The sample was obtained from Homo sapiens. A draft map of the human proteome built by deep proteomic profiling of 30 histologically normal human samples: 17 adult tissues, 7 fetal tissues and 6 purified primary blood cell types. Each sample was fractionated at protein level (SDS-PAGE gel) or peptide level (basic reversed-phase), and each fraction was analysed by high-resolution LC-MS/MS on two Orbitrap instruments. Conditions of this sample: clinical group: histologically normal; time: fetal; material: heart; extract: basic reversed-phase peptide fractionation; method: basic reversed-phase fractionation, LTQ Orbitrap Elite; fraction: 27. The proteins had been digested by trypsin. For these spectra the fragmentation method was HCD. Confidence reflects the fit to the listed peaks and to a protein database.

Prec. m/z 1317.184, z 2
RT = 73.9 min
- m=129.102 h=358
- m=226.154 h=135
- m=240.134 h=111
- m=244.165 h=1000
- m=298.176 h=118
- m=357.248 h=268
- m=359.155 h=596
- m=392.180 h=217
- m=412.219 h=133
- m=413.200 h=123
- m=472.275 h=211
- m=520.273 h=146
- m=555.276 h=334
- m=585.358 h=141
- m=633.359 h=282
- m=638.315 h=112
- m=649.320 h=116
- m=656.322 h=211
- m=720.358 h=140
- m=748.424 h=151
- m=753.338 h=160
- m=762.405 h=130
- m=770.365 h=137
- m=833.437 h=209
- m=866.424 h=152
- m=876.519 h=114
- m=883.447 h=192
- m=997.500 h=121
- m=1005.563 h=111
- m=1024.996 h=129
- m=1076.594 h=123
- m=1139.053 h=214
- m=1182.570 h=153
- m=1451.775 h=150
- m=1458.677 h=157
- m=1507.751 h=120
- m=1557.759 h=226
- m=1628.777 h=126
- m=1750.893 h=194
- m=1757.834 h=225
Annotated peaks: 244.165 -> y2; 357.248 -> y3; 472.275 -> y4; 585.358 -> y5; 748.424 -> y6; 876.519 -> y7; 1005.563 -> y8; 1076.594 -> y9; 1451.775 -> y12; 1750.893 -> y15; 359.155 -> b3; 555.276 -> b5; 656.322 -> b6; 770.365 -> b7; 883.447 -> b8; 997.500 -> b9; 1182.570 -> b11; 1458.677 -> b13; 1557.759 -> b14; 1628.777 -> b15; 1757.834 -> b16; 1024.996 -> b18++; 1139.053 -> b20++; 129.102 -> y1-H2O; 226.154 -> y2-H2O; 638.315 -> b6-H2O; 753.338 -> b7-NH3; 866.424 -> b8-NH3; 298.176 -> int(PVT); 392.180 -> int(YLD); 412.219 -> int(PVTN); 413.200 -> int(DPVT); 520.273 -> int(KYLD)
Rank 1: KDDPVTNLNNAFEVAEKYLDIPK (prob. 99%)
Elemental formula: C118H185N29O39
Calculated mass: 2632.3384 Da
Species: Homo sapiens